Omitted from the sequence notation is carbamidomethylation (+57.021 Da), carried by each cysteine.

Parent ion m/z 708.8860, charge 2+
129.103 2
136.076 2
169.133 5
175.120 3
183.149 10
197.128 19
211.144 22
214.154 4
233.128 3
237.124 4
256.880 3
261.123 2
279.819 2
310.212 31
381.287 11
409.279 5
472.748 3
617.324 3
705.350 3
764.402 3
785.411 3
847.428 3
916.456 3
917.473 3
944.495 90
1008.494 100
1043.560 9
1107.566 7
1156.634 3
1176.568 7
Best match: VPIVPM(ox)FTQNVR - confident, 99%
Modifications: oxidation on M6 | Monoisotopic mass: 1415.7595 Da | Precursor error: -1.5 ppm | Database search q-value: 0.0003 | Protein's organism: Trichoplusia ni | Order not fixed by the main ion series: V1-P2, P5-M6, T8-V11
Matched peaks: 169.133 is a2, 175.120 is y1, 183.149 is PI-CO internal, 197.128 is b2, 211.144 is PI internal, 310.212 is b3, 381.287 is a4, 409.279 is b4, 617.324 is y5, 764.402 is y6, 944.495 is y8-CH4SO, 1008.494 is y8, 1043.560 is y9-CH4SO, 1107.566 is y9

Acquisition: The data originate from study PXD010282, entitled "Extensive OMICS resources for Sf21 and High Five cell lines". Organisms in this study: Spodoptera frugiperda and Trichoplusia ni. Sample details: strain: High Five; material: cells; extract: tryptic peptides, high pH reversed-phase prefractionated; method: MaxQuant Andromeda peak list, HCD FTMS. The proteins underwent trypsin digestion. Charge deconvolution was applied to those fragments whose charge was readable.